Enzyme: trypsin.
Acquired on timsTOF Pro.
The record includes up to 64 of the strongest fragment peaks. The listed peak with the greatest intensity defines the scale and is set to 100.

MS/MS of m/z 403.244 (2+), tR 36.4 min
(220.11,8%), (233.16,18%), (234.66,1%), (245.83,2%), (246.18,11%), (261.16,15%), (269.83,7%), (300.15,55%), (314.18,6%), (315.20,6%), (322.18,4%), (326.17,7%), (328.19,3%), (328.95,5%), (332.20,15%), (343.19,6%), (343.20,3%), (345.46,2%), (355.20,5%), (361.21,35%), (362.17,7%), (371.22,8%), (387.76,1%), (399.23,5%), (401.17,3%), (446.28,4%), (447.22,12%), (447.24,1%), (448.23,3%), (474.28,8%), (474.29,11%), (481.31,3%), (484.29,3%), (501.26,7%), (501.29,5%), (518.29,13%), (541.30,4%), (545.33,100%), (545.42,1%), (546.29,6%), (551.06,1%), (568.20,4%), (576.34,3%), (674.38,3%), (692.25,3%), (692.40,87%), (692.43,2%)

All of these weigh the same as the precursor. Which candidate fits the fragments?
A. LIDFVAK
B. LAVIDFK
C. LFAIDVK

C, namely LFAIDVK. A count of matched b and y ions gives 1 for A, 1 for B and 7 for C.

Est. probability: 99%
Ion assignments:
233.16  a(2)
246.18  y(2)
261.16  b(2)
300.15  internal AID
314.18  b(3)-18
328.19  internal IDV
332.20  b(3)
343.20  y(3)-18
361.21  y(3)
474.29  y(4)
545.33  y(5)
674.38  y(6)-18
692.40  y(6)